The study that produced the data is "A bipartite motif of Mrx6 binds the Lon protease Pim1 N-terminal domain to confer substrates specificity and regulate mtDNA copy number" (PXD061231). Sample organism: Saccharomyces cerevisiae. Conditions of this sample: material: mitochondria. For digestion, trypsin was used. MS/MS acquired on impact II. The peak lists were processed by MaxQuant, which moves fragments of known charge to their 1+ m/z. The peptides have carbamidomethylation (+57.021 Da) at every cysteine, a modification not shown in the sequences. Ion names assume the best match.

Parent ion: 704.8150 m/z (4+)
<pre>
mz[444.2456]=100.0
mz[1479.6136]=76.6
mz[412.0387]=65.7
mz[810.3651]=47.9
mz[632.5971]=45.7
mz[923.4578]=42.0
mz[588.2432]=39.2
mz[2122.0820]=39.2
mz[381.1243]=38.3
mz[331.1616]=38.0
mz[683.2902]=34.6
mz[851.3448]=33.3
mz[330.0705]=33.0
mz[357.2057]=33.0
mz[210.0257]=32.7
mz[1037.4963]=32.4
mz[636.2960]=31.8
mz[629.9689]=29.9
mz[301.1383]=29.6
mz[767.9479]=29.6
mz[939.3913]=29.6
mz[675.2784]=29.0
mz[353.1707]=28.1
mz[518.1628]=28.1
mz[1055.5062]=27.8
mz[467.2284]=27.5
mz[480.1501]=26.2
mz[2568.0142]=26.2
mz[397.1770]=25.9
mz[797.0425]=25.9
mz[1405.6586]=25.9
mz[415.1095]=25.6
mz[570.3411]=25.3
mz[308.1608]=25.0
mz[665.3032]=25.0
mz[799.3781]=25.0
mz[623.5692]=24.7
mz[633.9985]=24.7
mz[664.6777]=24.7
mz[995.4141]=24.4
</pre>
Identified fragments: 331.1616 [y3-H2O], 397.1770 [y6-NH3++], 518.1628 [b4], 636.2960 [y20++++], 683.2902 [b11++], 810.3651 [y6], 923.4578 [y7], 995.4141 [b16-NH3++], 1037.4963 [y8], 1479.6136 [b12]
Proposed peptide: NCNELKDTFENNWNNLFQWDSK, probability 0.90
Mods: only the fixed ones; Formula: C123H174N34O41S; Monoisotopic mass: 2815.2296 Da; Intensity explained: 28%; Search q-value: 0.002; Order not fixed by the main ion series: N1-C2, N3-E4, L5-N11, W13-N14, F17-K22